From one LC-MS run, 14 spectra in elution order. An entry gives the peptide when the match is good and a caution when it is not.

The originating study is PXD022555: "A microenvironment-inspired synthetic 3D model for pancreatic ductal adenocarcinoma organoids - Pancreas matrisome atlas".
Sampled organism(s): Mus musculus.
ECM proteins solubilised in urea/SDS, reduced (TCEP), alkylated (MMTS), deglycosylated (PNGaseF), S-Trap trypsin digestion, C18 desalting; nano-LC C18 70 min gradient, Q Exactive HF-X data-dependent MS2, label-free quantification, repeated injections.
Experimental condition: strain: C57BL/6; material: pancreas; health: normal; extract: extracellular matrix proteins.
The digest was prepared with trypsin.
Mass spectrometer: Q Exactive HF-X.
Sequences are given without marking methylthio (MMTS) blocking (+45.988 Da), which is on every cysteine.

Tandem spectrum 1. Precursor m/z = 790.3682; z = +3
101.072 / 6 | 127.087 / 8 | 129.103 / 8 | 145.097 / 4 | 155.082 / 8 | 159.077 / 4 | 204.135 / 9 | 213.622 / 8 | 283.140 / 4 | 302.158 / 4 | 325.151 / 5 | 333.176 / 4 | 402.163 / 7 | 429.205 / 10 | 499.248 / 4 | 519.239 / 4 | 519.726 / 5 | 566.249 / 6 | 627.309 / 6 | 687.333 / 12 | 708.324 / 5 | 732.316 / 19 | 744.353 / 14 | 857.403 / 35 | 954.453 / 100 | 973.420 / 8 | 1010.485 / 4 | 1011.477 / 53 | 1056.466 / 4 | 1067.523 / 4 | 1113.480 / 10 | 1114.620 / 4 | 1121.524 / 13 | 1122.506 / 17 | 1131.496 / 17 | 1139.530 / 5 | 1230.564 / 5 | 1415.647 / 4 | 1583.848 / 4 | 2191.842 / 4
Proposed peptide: none found

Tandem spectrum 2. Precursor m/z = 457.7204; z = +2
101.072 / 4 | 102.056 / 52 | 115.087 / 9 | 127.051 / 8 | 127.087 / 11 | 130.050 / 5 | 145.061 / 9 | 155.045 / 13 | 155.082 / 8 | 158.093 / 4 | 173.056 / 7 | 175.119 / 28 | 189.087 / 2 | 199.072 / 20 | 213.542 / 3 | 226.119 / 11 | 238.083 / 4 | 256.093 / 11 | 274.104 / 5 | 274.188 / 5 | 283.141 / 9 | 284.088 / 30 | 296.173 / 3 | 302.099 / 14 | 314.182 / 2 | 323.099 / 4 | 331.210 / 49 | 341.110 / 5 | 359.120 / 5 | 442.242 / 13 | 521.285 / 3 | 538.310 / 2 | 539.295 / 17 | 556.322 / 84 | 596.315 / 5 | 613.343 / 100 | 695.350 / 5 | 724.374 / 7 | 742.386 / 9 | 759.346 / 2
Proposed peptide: [Formyl]-GSEGPQGVR (0.90)
Theoretical neutral mass: 913.4254 Da
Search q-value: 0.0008
Protein: Collagen alpha-1(I) chain (Col1a1, P11087)
Location: 351-359
Interpreted peaks:
101.072 / 4 "Imm-Q" | 102.056 / 52 "Imm-E" | 115.087 / 9 "unassigned" | 127.051 / 8 "unassigned" | 127.087 / 11 "internal GP-CO" | 130.050 / 5 "unassigned" | 145.061 / 9 "a2" | 155.045 / 13 "b2-H2O" | 155.082 / 8 "internal GP" | 158.093 / 4 "y1-NH3" | 173.056 / 7 "b2" | 175.119 / 28 "y1" | 189.087 / 2 "unassigned" | 199.072 / 20 "unassigned" | 213.542 / 3 "unassigned" | 226.119 / 11 "internal PQ" | 238.083 / 4 "unassigned" | 256.093 / 11 "unassigned" | 274.104 / 5 "a3" | 274.188 / 5 "y2" | 283.141 / 9 "internal GPQ" | 284.088 / 30 "b3-H2O" | 296.173 / 3 "unassigned" | 302.099 / 14 "b3" | 314.182 / 2 "y3-NH3" | 323.099 / 4 "unassigned" | 331.210 / 49 "y3" | 341.110 / 5 "b4-H2O" | 359.120 / 5 "b4" | 442.242 / 13 "y4-NH3" | 521.285 / 3 "unassigned" | 538.310 / 2 "unassigned" | 539.295 / 17 "y5-NH3" | 556.322 / 84 "y5" | 596.315 / 5 "y6-NH3" | 613.343 / 100 "y6" | 695.350 / 5 "unassigned" | 724.374 / 7 "y7-H2O" | 742.386 / 9 "y7" | 759.346 / 2 "unassigned"

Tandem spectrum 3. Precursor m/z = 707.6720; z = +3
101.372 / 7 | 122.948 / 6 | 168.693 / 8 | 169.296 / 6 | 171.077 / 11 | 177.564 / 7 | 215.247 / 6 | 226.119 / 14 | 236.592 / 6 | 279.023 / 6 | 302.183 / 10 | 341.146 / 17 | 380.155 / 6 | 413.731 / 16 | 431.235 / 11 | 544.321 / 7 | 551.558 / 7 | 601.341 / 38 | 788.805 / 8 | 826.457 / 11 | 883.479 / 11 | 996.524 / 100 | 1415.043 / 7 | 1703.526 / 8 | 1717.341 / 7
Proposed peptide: GSP[Oxidation]GADGPAGSPGTP[Oxidation]GPQGIAGQR (0.15) / GSPGADGPAGSP[Oxidation]GTP[Oxidation]GPQGIAGQR (0.15)
Too few site-determining ions to place the modification firmly.
Interpreted peaks under the best match:
101.372 / 7 "unassigned" | 122.948 / 6 "unassigned" | 168.693 / 8 "unassigned" | 169.296 / 6 "unassigned" | 171.077 / 11 "internal P[Oxidation]G" | 177.564 / 7 "unassigned" | 215.247 / 6 "unassigned" | 226.119 / 14 "internal PQ" | 236.592 / 6 "unassigned" | 279.023 / 6 "unassigned" | 302.183 / 10 "unassigned" | 341.146 / 17 "internal ADGP" | 380.155 / 6 "unassigned" | 413.731 / 16 "y8++" | 431.235 / 11 "y4" | 544.321 / 7 "y5" | 551.558 / 7 "unassigned" | 601.341 / 38 "y6" | 788.805 / 8 "unassigned" | 826.457 / 11 "y8" | 883.479 / 11 "y9" | 996.524 / 100 "y10" | 1415.043 / 7 "unassigned" | 1703.526 / 8 "unassigned" | 1717.341 / 7 "unassigned"

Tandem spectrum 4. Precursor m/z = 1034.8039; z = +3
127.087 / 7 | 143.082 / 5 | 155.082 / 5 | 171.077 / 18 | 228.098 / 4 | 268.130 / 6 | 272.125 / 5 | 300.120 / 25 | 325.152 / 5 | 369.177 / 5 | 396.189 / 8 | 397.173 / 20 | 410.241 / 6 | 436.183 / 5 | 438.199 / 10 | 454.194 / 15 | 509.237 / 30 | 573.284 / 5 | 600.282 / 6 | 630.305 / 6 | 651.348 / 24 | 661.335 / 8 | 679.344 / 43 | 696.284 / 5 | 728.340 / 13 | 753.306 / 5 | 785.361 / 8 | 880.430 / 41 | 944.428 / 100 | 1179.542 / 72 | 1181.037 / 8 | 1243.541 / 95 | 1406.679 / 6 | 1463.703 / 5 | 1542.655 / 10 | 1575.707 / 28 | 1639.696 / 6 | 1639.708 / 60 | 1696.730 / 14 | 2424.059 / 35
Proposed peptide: GLP[Oxidation]GPP[Oxidation]GAP[Oxidation]GPQGFQGPP[Oxidation]GEP[Oxidation]GEP[Oxidation]GGSGPM[Oxidation]GPR (0.15) / GLP[Oxidation]GPP[Oxidation]GAP[Oxidation]GPQGFQGPP[Oxidation]GEP[Oxidation]GEP[Oxidation]GGSGP[Oxidation]MGPR (0.10) / GLP[Oxidation]GPP[Oxidation]GAP[Oxidation]GPQGFQGPP[Oxidation]GEP[Oxidation]GEP[Oxidation]GGSGPMGP[Oxidation]R (0.10)
Too few site-determining ions to place the modification firmly.
Interpreted peaks under the best match:
127.087 / 7 "internal GP-CO" | 143.082 / 5 "internal P[Oxidation]G-CO" | 155.082 / 5 "internal GP" | 171.077 / 18 "internal P[Oxidation]G" | 228.098 / 4 "internal P[Oxidation]GG" | 268.130 / 6 "internal P[Oxidation]GP" | 272.125 / 5 "unassigned" | 300.120 / 25 "internal P[Oxidation]GE" | 325.152 / 5 "internal GPP[Oxidation]G" | 369.177 / 5 "unassigned" | 396.189 / 8 "internal P[Oxidation]GPQ" | 397.173 / 20 "internal PP[Oxidation]GE" | 410.241 / 6 "unassigned" | 436.183 / 5 "unassigned" | 438.199 / 10 "internal P[Oxidation]GPP[Oxidation]G" | 454.194 / 15 "unassigned" | 509.237 / 30 "internal P[Oxidation]GPP[Oxidation]GA" | 573.284 / 5 "y5" | 600.282 / 6 "internal P[Oxidation]GPQGF" | 630.305 / 6 "y6" | 651.348 / 24 "a8" | 661.335 / 8 "b8-H2O" | 679.344 / 43 "b8" | 696.284 / 5 "unassigned" | 728.340 / 13 "unassigned" | 753.306 / 5 "unassigned" | 785.361 / 8 "unassigned" | 880.430 / 41 "y10-CH4SO" | 944.428 / 100 "y10" | 1179.542 / 72 "y13-CH4SO" | 1181.037 / 8 "unassigned" | 1243.541 / 95 "y13" | 1406.679 / 6 "b15" | 1463.703 / 5 "b16" | 1542.655 / 10 "y16" | 1575.707 / 28 "y17-CH4SO" | 1639.696 / 6 "y17" | 1639.708 / 60 "unassigned" | 1696.730 / 14 "y18" | 2424.059 / 35 "y25"

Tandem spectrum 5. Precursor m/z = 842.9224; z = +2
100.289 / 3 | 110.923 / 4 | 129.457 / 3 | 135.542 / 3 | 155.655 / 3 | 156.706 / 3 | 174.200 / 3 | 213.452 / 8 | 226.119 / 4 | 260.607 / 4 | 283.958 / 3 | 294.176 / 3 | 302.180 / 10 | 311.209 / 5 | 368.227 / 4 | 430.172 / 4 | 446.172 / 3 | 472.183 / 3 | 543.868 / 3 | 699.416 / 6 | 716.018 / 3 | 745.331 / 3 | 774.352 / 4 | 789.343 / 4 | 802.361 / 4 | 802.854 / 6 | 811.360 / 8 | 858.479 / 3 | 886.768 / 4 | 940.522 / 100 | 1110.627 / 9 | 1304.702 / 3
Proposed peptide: not identified

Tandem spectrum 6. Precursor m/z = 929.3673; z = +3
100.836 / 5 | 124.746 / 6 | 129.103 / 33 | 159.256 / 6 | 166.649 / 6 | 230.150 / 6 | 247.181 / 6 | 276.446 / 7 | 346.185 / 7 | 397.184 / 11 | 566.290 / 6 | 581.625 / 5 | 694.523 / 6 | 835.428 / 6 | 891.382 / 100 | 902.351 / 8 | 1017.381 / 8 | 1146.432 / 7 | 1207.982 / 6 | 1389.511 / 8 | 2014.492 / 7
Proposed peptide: [Formyl]-RPDGEGCIDENECQTKPGICENGR (0.35)
Interpreted peaks:
100.836 / 5 "unassigned" | 124.746 / 6 "unassigned" | 129.103 / 33 "unassigned" | 159.256 / 6 "unassigned" | 166.649 / 6 "unassigned" | 230.150 / 6 "internal TK" | 247.181 / 6 "unassigned" | 276.446 / 7 "unassigned" | 346.185 / 7 "y3" | 397.184 / 11 "b3" | 566.290 / 6 "unassigned" | 581.625 / 5 "unassigned" | 694.523 / 6 "unassigned" | 835.428 / 6 "unassigned" | 891.382 / 100 "y8" | 902.351 / 8 "b8" | 1017.381 / 8 "b9" | 1146.432 / 7 "b10" | 1207.982 / 6 "unassigned" | 1389.511 / 8 "b12" | 2014.492 / 7 "unassigned"

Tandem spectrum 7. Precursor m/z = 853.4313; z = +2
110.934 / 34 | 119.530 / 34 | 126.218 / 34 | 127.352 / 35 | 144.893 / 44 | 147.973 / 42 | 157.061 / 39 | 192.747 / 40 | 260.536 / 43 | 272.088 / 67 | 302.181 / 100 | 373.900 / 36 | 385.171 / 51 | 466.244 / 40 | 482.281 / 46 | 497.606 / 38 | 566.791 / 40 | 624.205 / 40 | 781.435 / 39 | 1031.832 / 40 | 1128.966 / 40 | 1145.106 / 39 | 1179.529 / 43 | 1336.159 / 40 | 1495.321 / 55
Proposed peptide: [Formyl]-QDLGSPEGIALDHLGR (0.40)
Interpreted peaks:
110.934 / 34 "unassigned" | 119.530 / 34 "unassigned" | 126.218 / 34 "unassigned" | 127.352 / 35 "unassigned" | 144.893 / 44 "unassigned" | 147.973 / 42 "unassigned" | 157.061 / 39 "b1" | 192.747 / 40 "unassigned" | 260.536 / 43 "unassigned" | 272.088 / 67 "b2" | 302.181 / 100 "unassigned" | 373.900 / 36 "unassigned" | 385.171 / 51 "b3" | 466.244 / 40 "unassigned" | 482.281 / 46 "y4" | 497.606 / 38 "unassigned" | 566.791 / 40 "unassigned" | 624.205 / 40 "unassigned" | 781.435 / 39 "y7" | 1031.832 / 40 "unassigned" | 1128.966 / 40 "unassigned" | 1145.106 / 39 "unassigned" | 1179.529 / 43 "unassigned" | 1336.159 / 40 "unassigned" | 1495.321 / 55 "unassigned"

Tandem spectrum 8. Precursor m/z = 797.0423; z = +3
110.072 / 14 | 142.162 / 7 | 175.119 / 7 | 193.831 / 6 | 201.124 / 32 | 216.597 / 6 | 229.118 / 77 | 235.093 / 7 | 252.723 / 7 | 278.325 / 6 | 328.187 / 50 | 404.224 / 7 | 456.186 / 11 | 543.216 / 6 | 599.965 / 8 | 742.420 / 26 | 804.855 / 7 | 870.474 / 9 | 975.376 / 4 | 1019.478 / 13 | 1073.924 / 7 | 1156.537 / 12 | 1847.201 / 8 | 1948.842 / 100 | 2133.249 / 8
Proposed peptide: DLVIPGWN[Deamidated]SSYHCQPQITQR (0.90)
Theoretical neutral mass: 2388.0991 Da
Protein: Scavenger receptor cysteine-rich domain-containing protein DMBT1 (Dmbt1, Q60997)
Location: 1775-1794
Interpreted peaks:
110.072 / 14 "Imm-H" | 142.162 / 7 "unassigned" | 175.119 / 7 "y1" | 193.831 / 6 "unassigned" | 201.124 / 32 "a2" | 216.597 / 6 "unassigned" | 229.118 / 77 "b2" | 235.093 / 7 "unassigned" | 252.723 / 7 "unassigned" | 278.325 / 6 "unassigned" | 328.187 / 50 "b3" | 404.224 / 7 "y3" | 456.186 / 11 "internal PGWN[Deamidated]" | 543.216 / 6 "internal PGWN[Deamidated]S" | 599.965 / 8 "unassigned" | 742.420 / 26 "y6" | 804.855 / 7 "y13++" | 870.474 / 9 "y7" | 975.376 / 4 "unassigned" | 1019.478 / 13 "y8" | 1073.924 / 7 "unassigned" | 1156.537 / 12 "y9" | 1847.201 / 8 "unassigned" | 1948.842 / 100 "y16" | 2133.249 / 8 "unassigned"

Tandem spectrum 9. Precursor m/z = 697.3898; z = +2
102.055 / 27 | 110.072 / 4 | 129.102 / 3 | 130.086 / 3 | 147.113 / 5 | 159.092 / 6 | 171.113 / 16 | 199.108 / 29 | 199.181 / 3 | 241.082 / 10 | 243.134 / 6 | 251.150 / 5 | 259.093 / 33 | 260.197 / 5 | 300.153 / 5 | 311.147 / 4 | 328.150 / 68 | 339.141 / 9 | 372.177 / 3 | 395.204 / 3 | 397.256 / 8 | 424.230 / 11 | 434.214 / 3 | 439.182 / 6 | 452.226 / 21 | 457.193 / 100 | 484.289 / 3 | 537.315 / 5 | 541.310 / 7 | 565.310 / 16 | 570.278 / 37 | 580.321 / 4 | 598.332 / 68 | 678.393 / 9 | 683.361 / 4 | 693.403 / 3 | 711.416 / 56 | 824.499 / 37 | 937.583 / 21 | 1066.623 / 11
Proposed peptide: [Formyl]-GLEELLIGGSHLK (0.90)
Theoretical neutral mass: 1392.7613 Da
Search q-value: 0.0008
Protein: Collagen alpha-1(VI) chain (Col6a1, Q04857)
Location: 135-147
Interpreted peaks:
102.055 / 27 "Imm-E" | 110.072 / 4 "Imm-H" | 129.102 / 3 "y1-H2O" | 130.086 / 3 "y1-NH3" | 147.113 / 5 "y1" | 159.092 / 6 "unassigned" | 171.113 / 16 "a2" | 199.108 / 29 "b2" | 199.181 / 3 "unassigned" | 241.082 / 10 "internal EE-H2O" | 243.134 / 6 "internal LE" | 251.150 / 5 "internal HL" | 259.093 / 33 "internal EE" | 260.197 / 5 "y2" | 300.153 / 5 "a3" | 311.147 / 4 "unassigned" | 328.150 / 68 "b3" | 339.141 / 9 "internal GGSH" | 372.177 / 3 "internal LEE" | 395.204 / 3 "internal GSHL" | 397.256 / 8 "y3" | 424.230 / 11 "unassigned" | 434.214 / 3 "unassigned" | 439.182 / 6 "b4-H2O" | 452.226 / 21 "unassigned" | 457.193 / 100 "b4" | 484.289 / 3 "y4" | 537.315 / 5 "unassigned" | 541.310 / 7 "y5" | 565.310 / 16 "unassigned" | 570.278 / 37 "b5" | 580.321 / 4 "y6-H2O" | 598.332 / 68 "y6" | 678.393 / 9 "unassigned" | 683.361 / 4 "b6" | 693.403 / 3 "y7-H2O" | 711.416 / 56 "y7" | 824.499 / 37 "y8" | 937.583 / 21 "y9" | 1066.623 / 11 "y10"

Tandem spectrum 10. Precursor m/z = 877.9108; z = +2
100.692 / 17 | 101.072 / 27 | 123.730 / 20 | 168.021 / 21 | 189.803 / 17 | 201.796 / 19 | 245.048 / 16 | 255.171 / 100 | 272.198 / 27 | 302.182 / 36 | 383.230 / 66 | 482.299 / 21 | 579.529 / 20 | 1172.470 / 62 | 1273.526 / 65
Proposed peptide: [Formyl]-LLQVTPTDSGEYVCR (0.35)
Interpreted peaks:
100.692 / 17 "unassigned" | 101.072 / 27 "Imm-Q" | 123.730 / 20 "unassigned" | 168.021 / 21 "unassigned" | 189.803 / 17 "unassigned" | 201.796 / 19 "unassigned" | 245.048 / 16 "unassigned" | 255.171 / 100 "b2" | 272.198 / 27 "unassigned" | 302.182 / 36 "unassigned" | 383.230 / 66 "b3" | 482.299 / 21 "b4" | 579.529 / 20 "unassigned" | 1172.470 / 62 "y10" | 1273.526 / 65 "y11"

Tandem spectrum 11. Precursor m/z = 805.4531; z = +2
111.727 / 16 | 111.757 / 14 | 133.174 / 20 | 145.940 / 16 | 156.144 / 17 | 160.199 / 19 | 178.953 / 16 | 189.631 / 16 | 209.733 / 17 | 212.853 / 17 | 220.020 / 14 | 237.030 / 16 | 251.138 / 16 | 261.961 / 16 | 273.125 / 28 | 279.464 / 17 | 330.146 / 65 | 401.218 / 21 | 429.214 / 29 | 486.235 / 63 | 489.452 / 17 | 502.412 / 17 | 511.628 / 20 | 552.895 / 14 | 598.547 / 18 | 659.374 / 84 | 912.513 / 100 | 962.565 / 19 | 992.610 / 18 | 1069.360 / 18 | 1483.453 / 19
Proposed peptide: [Formyl]-FPGVGVLPGVPTGTGVK (0.40)
Interpreted peaks:
111.727 / 16 "unassigned" | 111.757 / 14 "unassigned" | 133.174 / 20 "unassigned" | 145.940 / 16 "unassigned" | 156.144 / 17 "unassigned" | 160.199 / 19 "unassigned" | 178.953 / 16 "unassigned" | 189.631 / 16 "unassigned" | 209.733 / 17 "unassigned" | 212.853 / 17 "unassigned" | 220.020 / 14 "unassigned" | 237.030 / 16 "unassigned" | 251.138 / 16 "unassigned" | 261.961 / 16 "unassigned" | 273.125 / 28 "b2" | 279.464 / 17 "unassigned" | 330.146 / 65 "b3" | 401.218 / 21 "a4" | 429.214 / 29 "b4" | 486.235 / 63 "b5" | 489.452 / 17 "unassigned" | 502.412 / 17 "unassigned" | 511.628 / 20 "unassigned" | 552.895 / 14 "unassigned" | 598.547 / 18 "unassigned" | 659.374 / 84 "y7" | 912.513 / 100 "y10" | 962.565 / 19 "unassigned" | 992.610 / 18 "unassigned" | 1069.360 / 18 "unassigned" | 1483.453 / 19 "unassigned"

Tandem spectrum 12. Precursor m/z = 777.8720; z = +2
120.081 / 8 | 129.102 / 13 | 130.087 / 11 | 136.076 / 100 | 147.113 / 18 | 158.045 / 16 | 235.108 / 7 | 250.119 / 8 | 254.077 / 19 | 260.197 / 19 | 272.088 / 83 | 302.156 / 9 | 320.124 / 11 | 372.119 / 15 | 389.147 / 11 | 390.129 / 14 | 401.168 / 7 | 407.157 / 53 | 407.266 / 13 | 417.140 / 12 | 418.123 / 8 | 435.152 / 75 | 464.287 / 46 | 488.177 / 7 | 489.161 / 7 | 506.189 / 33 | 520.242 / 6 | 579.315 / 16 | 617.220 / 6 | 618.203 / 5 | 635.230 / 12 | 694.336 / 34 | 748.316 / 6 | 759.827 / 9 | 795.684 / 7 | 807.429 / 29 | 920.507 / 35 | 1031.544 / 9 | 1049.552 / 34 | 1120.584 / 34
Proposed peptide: [Formyl]-ENYAELLDDGFLK (0.85)
Theoretical neutral mass: 1553.7250 Da
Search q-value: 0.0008
Protein: Collagen alpha-1(VI) chain (Col6a1, Q04857)
Location: 788-800
Interpreted peaks:
120.081 / 8 "Imm-F" | 129.102 / 13 "y1-H2O" | 130.087 / 11 "y1-NH3" | 136.076 / 100 "Imm-Y" | 147.113 / 18 "y1" | 158.045 / 16 "b1" | 235.108 / 7 "internal YA" | 250.119 / 8 "unassigned" | 254.077 / 19 "b2-H2O" | 260.197 / 19 "y2" | 272.088 / 83 "b2" | 302.156 / 9 "unassigned" | 320.124 / 11 "internal DGF" | 372.119 / 15 "unassigned" | 389.147 / 11 "unassigned" | 390.129 / 14 "unassigned" | 401.168 / 7 "internal LDDG" | 407.157 / 53 "a3" | 407.266 / 13 "y3" | 417.140 / 12 "b3-H2O" | 418.123 / 8 "b3-NH3" | 435.152 / 75 "b3" | 464.287 / 46 "y4" | 488.177 / 7 "b4-H2O" | 489.161 / 7 "b4-NH3" | 506.189 / 33 "b4" | 520.242 / 6 "unassigned" | 579.315 / 16 "y5" | 617.220 / 6 "b5-H2O" | 618.203 / 5 "b5-NH3" | 635.230 / 12 "b5" | 694.336 / 34 "y6" | 748.316 / 6 "b6" | 759.827 / 9 "unassigned" | 795.684 / 7 "unassigned" | 807.429 / 29 "y7" | 920.507 / 35 "y8" | 1031.544 / 9 "y9-H2O" | 1049.552 / 34 "y9" | 1120.584 / 34 "y10"

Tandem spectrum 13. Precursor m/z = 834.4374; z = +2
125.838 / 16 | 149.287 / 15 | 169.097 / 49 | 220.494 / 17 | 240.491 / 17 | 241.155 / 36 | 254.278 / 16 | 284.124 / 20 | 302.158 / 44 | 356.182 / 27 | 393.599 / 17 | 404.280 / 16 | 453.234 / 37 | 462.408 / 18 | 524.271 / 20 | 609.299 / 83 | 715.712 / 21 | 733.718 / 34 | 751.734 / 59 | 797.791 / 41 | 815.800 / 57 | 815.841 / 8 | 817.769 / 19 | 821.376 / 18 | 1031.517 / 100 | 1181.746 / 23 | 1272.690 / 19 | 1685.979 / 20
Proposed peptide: [Formyl]-VLDPAIPIPDPYSSR (0.85)
Theoretical neutral mass: 1666.8566 Da
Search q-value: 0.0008
Protein: Laminin subunit beta-2 (Lamb2, Q61292)
Location: 224-238
Interpreted peaks:
125.838 / 16 "unassigned" | 149.287 / 15 "unassigned" | 169.097 / 49 "unassigned" | 220.494 / 17 "unassigned" | 240.491 / 17 "unassigned" | 241.155 / 36 "b2" | 254.278 / 16 "unassigned" | 284.124 / 20 "internal DPA" | 302.158 / 44 "unassigned" | 356.182 / 27 "b3" | 393.599 / 17 "unassigned" | 404.280 / 16 "unassigned" | 453.234 / 37 "b4" | 462.408 / 18 "unassigned" | 524.271 / 20 "b5" | 609.299 / 83 "y5" | 715.712 / 21 "unassigned" | 733.718 / 34 "unassigned" | 751.734 / 59 "unassigned" | 797.791 / 41 "unassigned" | 815.800 / 57 "unassigned" | 815.841 / 8 "unassigned" | 817.769 / 19 "unassigned" | 821.376 / 18 "y7" | 1031.517 / 100 "y9" | 1181.746 / 23 "unassigned" | 1272.690 / 19 "unassigned" | 1685.979 / 20 "unassigned"

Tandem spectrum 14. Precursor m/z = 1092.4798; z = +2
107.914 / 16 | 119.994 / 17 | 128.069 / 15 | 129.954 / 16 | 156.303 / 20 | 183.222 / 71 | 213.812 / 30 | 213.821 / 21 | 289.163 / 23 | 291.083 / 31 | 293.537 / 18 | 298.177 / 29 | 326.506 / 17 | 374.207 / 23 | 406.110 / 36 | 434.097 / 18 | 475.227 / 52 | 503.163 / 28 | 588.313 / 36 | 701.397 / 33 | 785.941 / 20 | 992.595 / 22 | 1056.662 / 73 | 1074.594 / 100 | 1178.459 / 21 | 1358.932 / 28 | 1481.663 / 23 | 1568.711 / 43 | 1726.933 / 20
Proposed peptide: [Formyl]-CIDPISCEEPYLLIGENR (0.85)
Theoretical neutral mass: 2182.9407 Da
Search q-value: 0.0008
Protein: Fibulin-5 (Fbln5, Q9WVH9)
Location: 314-331
Interpreted peaks:
107.914 / 16 "unassigned" | 119.994 / 17 "unassigned" | 128.069 / 15 "unassigned" | 129.954 / 16 "unassigned" | 156.303 / 20 "unassigned" | 183.222 / 71 "unassigned" | 213.812 / 30 "unassigned" | 213.821 / 21 "unassigned" | 289.163 / 23 "y2" | 291.083 / 31 "b2" | 293.537 / 18 "unassigned" | 298.177 / 29 "internal PIS" | 326.506 / 17 "unassigned" | 374.207 / 23 "internal PYL" | 406.110 / 36 "b3" | 434.097 / 18 "unassigned" | 475.227 / 52 "y4" | 503.163 / 28 "b4" | 588.313 / 36 "y5" | 701.397 / 33 "y6" | 785.941 / 20 "unassigned" | 992.595 / 22 "unassigned" | 1056.662 / 73 "unassigned" | 1074.594 / 100 "y9" | 1178.459 / 21 "unassigned" | 1358.932 / 28 "unassigned" | 1481.663 / 23 "y12" | 1568.711 / 43 "y13" | 1726.933 / 20 "unassigned"